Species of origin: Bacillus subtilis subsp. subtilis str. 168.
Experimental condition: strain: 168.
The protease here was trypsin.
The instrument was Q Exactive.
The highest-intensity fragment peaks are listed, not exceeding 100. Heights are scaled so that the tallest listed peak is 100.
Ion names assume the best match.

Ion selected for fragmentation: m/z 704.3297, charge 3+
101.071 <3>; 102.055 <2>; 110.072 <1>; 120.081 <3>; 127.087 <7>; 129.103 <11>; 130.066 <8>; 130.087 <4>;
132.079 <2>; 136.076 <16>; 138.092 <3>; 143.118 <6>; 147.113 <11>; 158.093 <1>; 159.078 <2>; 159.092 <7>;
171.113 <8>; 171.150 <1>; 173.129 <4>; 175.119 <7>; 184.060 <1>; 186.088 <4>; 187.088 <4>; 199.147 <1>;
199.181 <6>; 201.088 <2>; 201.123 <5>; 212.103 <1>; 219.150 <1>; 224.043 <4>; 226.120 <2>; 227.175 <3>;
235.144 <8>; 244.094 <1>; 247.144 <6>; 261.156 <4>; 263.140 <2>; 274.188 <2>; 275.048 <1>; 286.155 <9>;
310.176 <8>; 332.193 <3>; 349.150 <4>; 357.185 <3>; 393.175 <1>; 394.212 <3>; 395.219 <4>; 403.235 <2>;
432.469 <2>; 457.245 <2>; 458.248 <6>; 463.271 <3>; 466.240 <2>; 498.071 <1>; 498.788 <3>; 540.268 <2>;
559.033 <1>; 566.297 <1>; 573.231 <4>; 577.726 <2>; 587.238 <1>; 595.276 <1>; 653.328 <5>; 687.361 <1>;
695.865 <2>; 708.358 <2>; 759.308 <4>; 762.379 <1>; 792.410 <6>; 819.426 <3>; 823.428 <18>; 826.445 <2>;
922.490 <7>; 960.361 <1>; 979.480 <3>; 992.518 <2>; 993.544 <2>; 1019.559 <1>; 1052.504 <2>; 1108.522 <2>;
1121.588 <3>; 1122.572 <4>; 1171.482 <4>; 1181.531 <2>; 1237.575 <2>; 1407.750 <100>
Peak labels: 147.113 [y1] | 261.156 [y2] | 332.193 [y3] | 403.235 [y4] | 566.297 [y5] | 653.328 [y6] | 823.428 [y8] | 922.490 [y9] | 286.155 [b2] | 573.231 [b5] | 759.308 [b6] | 129.103 [y1-18] | 130.087 [y1-17] | 1171.482 [b10-18] | 102.055 [a1] | 393.175 [internal SYAA] | 101.071 [immonium Q] | 136.076 [immonium Y] | 159.092 [immonium W]
What it could be:
* ERGDDWSNQTVGISYAANK | 99%
Mods: none
Formula: C89H135N27O33
Calculated mass: 2109.9716 Da
Error: -2.0 ppm
Intensity explained: 28%
Bonds covered: 11 of 18
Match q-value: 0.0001
Species: Bacillus subtilis
Observed mass: 2109.967 Da
Stretches of unproven order: E1-R2, G3-D5, S7-T10, G12-I13